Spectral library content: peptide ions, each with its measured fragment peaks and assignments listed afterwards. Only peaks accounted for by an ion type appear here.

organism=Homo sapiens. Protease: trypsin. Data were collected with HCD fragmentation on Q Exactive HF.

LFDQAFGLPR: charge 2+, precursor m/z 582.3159
> 86.097	90 imm(L/I)
> 101.071	7 imm(Q)
> 120.081	86 imm(F)
> 175.120	10 y1
> 233.165	90 a2
> 244.093	18 DQ internal
> 255.145	17 y2-NH3
> 261.160	26 b2
> 263.105	5 FD internal
> 272.172	39 y2
> 315.131	9 DQA internal
> 376.188	13 b3
> 385.253	6 y3
> 391.163	7 FDQ internal
> 442.275	37 y4
> 589.345	66 y5
> 660.384	48 y6
> 771.407	17 y7-NH3
> 788.439	29 y7
> 886.445	6 y8-NH3
> 903.468	100 y8
> 1050.529	18 y9
P(correct): 99%

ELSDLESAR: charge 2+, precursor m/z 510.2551
> 84.045	8 imm(E-H2O)
> 86.097	100 imm(L/I)
> 102.055	10 a1
> 175.119	20 y1
> 189.087	14 ES-CO internal
> 201.124	14 LS internal
> 203.066	14 SD internal
> 215.139	87 a2
> 217.083	8 ES internal
> 225.123	26 b2-H2O
> 243.135	15 b2
> 246.157	6 y2
> 312.155	11 b3-H2O
> 333.188	48 y3
> 427.182	19 b4-H2O
> 444.222	9 y4-H2O
> 462.230	57 y4
> 575.316	49 y5
> 690.342	26 y6
> 759.365	7 y7-H2O
> 777.374	75 y7
P(correct): 99%

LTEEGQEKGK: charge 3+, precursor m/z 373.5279
> 84.045	38 imm(E-H2O)
> 84.081	40 imm(K-NH3)
> 86.097	100 imm(L/I)
> 101.071	15 imm(Q)
> 102.055	24 imm(E)
> 129.102	55 y1-H2O
> 130.086	14 y1-NH3
> 147.113	33 y1
> 187.144	13 a2
> 204.135	27 y2
> 215.139	11 b2
> 443.716	16 y8-H2O 2+
> 503.246	11 y9 2+
> 646.354	13 y6
> 775.397	13 y7
P(correct): 99%

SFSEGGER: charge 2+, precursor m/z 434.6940
> 84.045	25 imm(E-H2O)
> 102.055	40 imm(E)
> 120.081	27 imm(F)
> 175.119	39 y1
> 207.113	100 a2
> 235.108	18 b2
> 418.209	20 y4
> 547.247	9 y5
> 634.279	52 y6
P(correct): 99%

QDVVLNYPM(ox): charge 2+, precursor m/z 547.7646
> 84.045	5 imm(Q-NH3)
> 86.097	45 imm(L/I)
> 87.056	3 imm(N)
> 101.072	9 a1
> 102.056	3 y1-CH4SO
> 136.076	51 imm(Y)
> 166.053	17 y1
> 199.108	16 y2-CH4SO
> 226.083	3 b2-H2O
> 228.134	3 LN internal
> 244.093	7 b2
> 263.106	100 y2
> 314.171	3 DVV internal
> 325.149	4 b3-H2O
> 343.161	12 b3
> 424.220	5 b4-H2O
> 425.202	4 b4-NH3
> 426.166	8 y3
> 442.226	6 b4
> 651.349	4 b6-H2O
> 815.400	3 b7-NH3
P(correct): 99%